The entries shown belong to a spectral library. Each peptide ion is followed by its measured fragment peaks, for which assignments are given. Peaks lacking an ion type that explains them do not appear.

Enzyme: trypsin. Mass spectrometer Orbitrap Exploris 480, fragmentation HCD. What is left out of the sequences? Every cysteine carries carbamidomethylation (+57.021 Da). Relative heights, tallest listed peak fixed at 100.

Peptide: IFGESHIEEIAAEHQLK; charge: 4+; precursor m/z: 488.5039
110.0712 [20] imm H, 120.0807 [100] imm F, 129.1022 [9] y1-H2O, 130.0861 [8] y1-NH3, 147.1127 [10] y1
205.0974 [8] int FG, 225.0983 [9] int SH, 233.1652 [35] a2, 261.1605 [6] b2, 263.1612 [8] y4++
266.1254 [10] int HQ, 363.2010 [10] y6++, 371.2271 [6] y3-NH3, 388.2550 [8] y3, 398.7191 [12] y7++
411.1622 [10] int GESH, 466.2047 [9] int AEHQ, 525.3141 [23] y4, 564.2845 [8] y15+++, 654.3571 [19] y5
671.3151 [6] b6, 725.3928 [37] y6, 796.4304 [44] y7, 845.9225 [7] y15++, 909.5125 [6] y8
1042.4801 [8] b9, 1167.6035 [8] y10
Probability correct: 99%

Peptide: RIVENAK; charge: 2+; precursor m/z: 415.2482
129.1022 [87] y1-H2O, 130.0862 [56] y1-NH3, 147.1127 [69] y1, 200.1395 [8] y2-H2O, 201.1235 [6] y2-NH3
218.1502 [22] y2, 270.1926 [8] b2, 332.1941 [11] y3, 341.2654 [6] a3, 369.2609 [25] b3
406.7362 [21] prec-NH3++, 470.3098 [9] a4, 481.2770 [5] b4-NH3, 498.3032 [59] b4, 584.3521 [13] a5
595.3203 [16] b5-NH3, 612.3459 [100] b5, 655.3884 [77] a6, 666.3591 [11] b6-NH3, 683.3832 [41] b6
Probability correct: 99%